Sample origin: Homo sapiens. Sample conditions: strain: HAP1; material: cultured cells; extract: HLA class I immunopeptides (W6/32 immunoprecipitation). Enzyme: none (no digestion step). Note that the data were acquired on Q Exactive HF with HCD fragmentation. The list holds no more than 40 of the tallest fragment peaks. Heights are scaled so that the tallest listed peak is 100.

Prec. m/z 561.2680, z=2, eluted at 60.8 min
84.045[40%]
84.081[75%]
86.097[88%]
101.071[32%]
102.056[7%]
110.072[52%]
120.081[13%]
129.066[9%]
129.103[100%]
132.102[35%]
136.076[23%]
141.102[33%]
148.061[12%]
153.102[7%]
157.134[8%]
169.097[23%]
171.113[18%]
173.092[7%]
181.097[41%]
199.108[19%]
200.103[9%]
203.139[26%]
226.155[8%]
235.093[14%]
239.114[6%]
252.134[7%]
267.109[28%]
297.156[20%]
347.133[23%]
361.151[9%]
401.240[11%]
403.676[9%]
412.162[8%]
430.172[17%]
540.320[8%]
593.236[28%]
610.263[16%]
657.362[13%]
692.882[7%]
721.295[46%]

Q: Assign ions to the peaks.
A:
  84.045 imm. E-H2O
  86.097 imm. L/I
  101.071 imm. Q
  102.056 imm. E
  110.072 imm. H
  132.102 y1
  136.076 imm. Y
  203.139 y2
  239.114 a2
  267.109 b2
  361.151 b5²⁺
  401.240 y4
  412.162 b3-H2O
  430.172 b3
  593.236 b4
  721.295 b5

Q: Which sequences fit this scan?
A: HEYYQPTAL
Match confidence: 0.99

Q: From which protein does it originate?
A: Pleckstrin homology domain-containing family M member 1 (PLEKHM1, Q9Y4G2), residues 146 to 154.